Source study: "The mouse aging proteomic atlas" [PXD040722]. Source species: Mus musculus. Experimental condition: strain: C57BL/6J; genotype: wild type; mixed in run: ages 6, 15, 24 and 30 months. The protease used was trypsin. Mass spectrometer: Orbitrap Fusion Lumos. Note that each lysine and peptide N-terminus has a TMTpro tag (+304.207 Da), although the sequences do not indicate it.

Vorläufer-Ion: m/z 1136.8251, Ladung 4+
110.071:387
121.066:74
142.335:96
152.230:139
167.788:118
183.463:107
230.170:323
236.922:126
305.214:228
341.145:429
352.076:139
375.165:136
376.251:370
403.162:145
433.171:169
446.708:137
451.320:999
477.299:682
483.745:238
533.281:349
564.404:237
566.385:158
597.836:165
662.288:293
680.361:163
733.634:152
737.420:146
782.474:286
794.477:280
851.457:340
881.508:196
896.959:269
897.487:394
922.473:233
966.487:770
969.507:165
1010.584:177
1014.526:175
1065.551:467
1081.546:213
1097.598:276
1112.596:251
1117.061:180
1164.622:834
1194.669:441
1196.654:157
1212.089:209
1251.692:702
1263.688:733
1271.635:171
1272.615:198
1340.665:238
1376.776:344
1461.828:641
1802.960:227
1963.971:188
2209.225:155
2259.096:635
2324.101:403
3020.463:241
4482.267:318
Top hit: ATPYNYPVPVRDDGNM[Oxidation]PDVPSHPQDPLGPSLDW[Dioxidation]LK (speculative) / ATPYNYPVPVRDDGNMP[Oxidation]DVPSHPQDPLGPSLDW[Dioxidation]LK (speculative) / ATPYNYPVPVRDDGNMPDVP[Oxidation]SHPQDPLGPSLDW[Dioxidation]LK (speculative) / ATPYNYPVPVRDDGNMPDVPSHP[Oxidation]QDPLGPSLDW[Dioxidation]LK (speculative)
Positional isomers that this scan does not fully resolve.
Assigned peaks, taking the likeliest candidate:
110.071:387 [imm(H)]
121.066:74 [n/a]
142.335:96 [n/a]
152.230:139 [n/a]
167.788:118 [n/a]
183.463:107 [n/a]
230.170:323 [n/a]
236.922:126 [n/a]
305.214:228 [cleaved tag]
341.145:429 [PQD internal]
352.076:139 [n/a]
375.165:136 [PYN internal]
376.251:370 [b1]
403.162:145 [n/a]
433.171:169 [n/a]
446.708:137 [n/a]
451.320:999 [y1]
477.299:682 [b2]
483.745:238 [n/a]
533.281:349 [n/a]
564.404:237 [y2]
566.385:158 [n/a]
597.836:165 [y7²⁺]
662.288:293 [PSHPQD internal]
680.361:163 [n/a]
733.634:152 [n/a]
737.420:146 [b4]
782.474:286 [y3]
794.477:280 [n/a]
851.457:340 [b5]
881.508:196 [n/a]
896.959:269 [b13²⁺]
897.487:394 [n/a]
922.473:233 [n/a]
966.487:770 [n/a]
969.507:165 [n/a]
1010.584:177 [y5]
1014.526:175 [b6]
1065.551:467 [n/a]
1081.546:213 [n/a]
1097.598:276 [n/a]
1112.596:251 [n/a]
1117.061:180 [n/a]
1164.622:834 [n/a]
1194.669:441 [y7]
1196.654:157 [n/a]
1212.089:209 [n/a]
1251.692:702 [y8]
1263.688:733 [n/a]
1271.635:171 [n/a]
1272.615:198 [n/a]
1340.665:238 [n/a]
1376.776:344 [n/a]
1461.828:641 [y10]
1802.960:227 [n/a]
1963.971:188 [b15]
2209.225:155 [n/a]
2259.096:635 [b18-CH4SO]
2324.101:403 [n/a]
3020.463:241 [n/a]
4482.267:318 [n/a]